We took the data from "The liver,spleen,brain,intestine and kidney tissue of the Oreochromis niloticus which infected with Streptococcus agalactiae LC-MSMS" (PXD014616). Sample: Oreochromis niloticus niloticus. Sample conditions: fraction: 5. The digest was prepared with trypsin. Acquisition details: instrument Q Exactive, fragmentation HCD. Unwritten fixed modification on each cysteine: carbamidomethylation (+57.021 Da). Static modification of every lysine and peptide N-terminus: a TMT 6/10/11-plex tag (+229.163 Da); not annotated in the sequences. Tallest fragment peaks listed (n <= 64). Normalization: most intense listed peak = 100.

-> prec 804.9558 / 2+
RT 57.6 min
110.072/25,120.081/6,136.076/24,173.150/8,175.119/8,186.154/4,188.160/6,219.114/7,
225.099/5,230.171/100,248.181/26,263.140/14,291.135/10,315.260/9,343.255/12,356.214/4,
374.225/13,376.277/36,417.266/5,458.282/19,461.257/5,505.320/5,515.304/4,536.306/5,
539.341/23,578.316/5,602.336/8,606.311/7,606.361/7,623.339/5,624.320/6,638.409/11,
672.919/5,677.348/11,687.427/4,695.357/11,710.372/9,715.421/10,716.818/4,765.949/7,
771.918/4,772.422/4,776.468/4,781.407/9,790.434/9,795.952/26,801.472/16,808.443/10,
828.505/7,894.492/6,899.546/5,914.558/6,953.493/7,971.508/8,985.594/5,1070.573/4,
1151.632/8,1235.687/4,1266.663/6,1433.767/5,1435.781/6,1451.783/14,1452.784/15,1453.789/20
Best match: LDGSLLASSCK
Conf.: almost certain, 99%
Alternative assignments: none
Formula: C63[13C]8H123N15[15N]2O22S | Calculated monoisotopic mass: 1607.8958 Da | Explained intensity: 42% | Bond coverage: 10 of 10 | Species: Oreochromis niloticus | Observed mass: 1607.897 Da | Order not fixed by the main ion series: none
Peak identities:
| m/z | ion |
|---|---|
| 230.17 | cleaved tag |
| 315.26 | a1 |
| 343.26 | b1 |
| 376.28 | y1 |
| 458.28 | b2 |
| 515.30 | b3 |
| 536.31 | y2 |
| 602.34 | b4 |
| 606.31 | y3-NH3 |
| 623.34 | y3 |
| 687.43 | a5 |
| 710.37 | y4 |
| 715.42 | b5 |
| 781.41 | y5 |
| 795.95 | precursor-H2O++ |
| 828.51 | b6 |
| 894.49 | y6 |
| 899.55 | b7 |
| 1151.63 | y9 |
| 1266.66 | y10 |